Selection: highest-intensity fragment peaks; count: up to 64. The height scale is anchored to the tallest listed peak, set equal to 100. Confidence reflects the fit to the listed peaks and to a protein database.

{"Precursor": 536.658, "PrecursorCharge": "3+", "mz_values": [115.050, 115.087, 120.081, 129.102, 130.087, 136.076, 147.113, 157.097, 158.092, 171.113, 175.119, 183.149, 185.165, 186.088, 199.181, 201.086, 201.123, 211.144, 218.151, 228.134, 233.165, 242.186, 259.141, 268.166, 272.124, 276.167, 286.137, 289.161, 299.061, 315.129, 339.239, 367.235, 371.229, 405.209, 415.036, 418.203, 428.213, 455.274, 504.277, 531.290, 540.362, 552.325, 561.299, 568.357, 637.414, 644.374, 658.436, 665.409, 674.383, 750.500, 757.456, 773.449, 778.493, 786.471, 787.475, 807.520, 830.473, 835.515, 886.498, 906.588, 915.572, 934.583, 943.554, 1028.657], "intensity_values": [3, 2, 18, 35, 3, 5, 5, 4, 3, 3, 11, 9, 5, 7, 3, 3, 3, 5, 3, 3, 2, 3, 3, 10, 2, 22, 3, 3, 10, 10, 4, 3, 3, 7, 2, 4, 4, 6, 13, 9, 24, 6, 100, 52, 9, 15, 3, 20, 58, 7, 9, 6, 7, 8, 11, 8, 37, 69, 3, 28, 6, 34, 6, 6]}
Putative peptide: ARLGGIPLGVIGVETR
Confidence in the match: almost certain, 99%
PTMs: none
Chemical formula: C71H126N22O20
Calculated monoisotopic mass: 1606.9519 Da
Explained intensity: 77%
Ions assigned: y5 (561.299), b9 (835.515), y6 (674.383), b6 (568.357), y8 (830.473), GV-CO internal (129.102), b10 (934.583), a10 (906.588), a6 (540.362), y2 (276.167), b7 (665.409), y4 (504.277), y1 (175.119), GIP internal (268.166), a7 (637.414), IP-CO internal (183.149), a9 (807.520), y3 (405.209), b8 (778.493), a8 (750.500), y9 (943.554), b5 (455.274), y7 (773.449), IP internal (211.144), GV internal (157.097), PLGV internal (367.235), LG internal (171.113), GG internal (115.050), y1-NH3 (158.092), y2-NH3 (259.141), LGG internal (228.134), GVE internal (286.137)

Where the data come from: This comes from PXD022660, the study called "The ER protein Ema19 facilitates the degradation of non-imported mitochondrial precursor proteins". The study covers Chlamydomonas reinhardtii and Saccharomyces cerevisiae. Cleaved with trypsin. Acquisition instrument: Q Exactive HF. These are deconvoluted peaks, so an ion of higher charge, the precursor included, can appear at its 1+ m/z.